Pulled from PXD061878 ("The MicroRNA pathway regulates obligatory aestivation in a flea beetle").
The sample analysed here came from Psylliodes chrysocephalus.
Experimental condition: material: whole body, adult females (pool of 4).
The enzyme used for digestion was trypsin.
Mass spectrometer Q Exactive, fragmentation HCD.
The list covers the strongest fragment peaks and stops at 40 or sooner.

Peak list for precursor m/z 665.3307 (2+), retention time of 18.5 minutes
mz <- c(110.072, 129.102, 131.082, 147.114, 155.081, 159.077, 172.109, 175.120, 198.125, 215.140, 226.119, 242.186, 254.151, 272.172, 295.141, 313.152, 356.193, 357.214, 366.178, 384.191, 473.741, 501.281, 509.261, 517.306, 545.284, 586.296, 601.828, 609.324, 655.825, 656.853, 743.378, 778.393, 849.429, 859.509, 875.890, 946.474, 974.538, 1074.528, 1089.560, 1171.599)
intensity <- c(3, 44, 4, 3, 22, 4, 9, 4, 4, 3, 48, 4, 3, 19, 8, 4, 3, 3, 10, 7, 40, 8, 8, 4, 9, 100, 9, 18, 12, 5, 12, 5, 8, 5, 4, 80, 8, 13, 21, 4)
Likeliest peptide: SAPGAPANYTQPR
Estimated probability: 99%
Modifications: none | Mass error: -0.3 ppm | Share of listed intensity explained: 69% | Cleavages seen: 9 of 12 | Taxon: Psylliodes chrysocephalus | Cleavage: one end was not made by the enzyme | Order not fixed by the main ion series: S1-A2, N8-Y9, T10-Q11
Identified fragments:
175.12 → y1
272.17 → y2
501.28 → y4
778.39 → y6
849.43 → y7
946.47 → y8
473.74 → y8++
509.26 → y9++
1074.53 → y10
1171.60 → y11
586.30 → y11++
159.08 → b2
313.15 → b4
384.19 → b5
295.14 → b4-H2O
366.18 → b5-H2O
131.08 → a2
356.19 → a5
155.08 → internal-PG
198.13 → internal-QP-CO
226.12 → internal-QP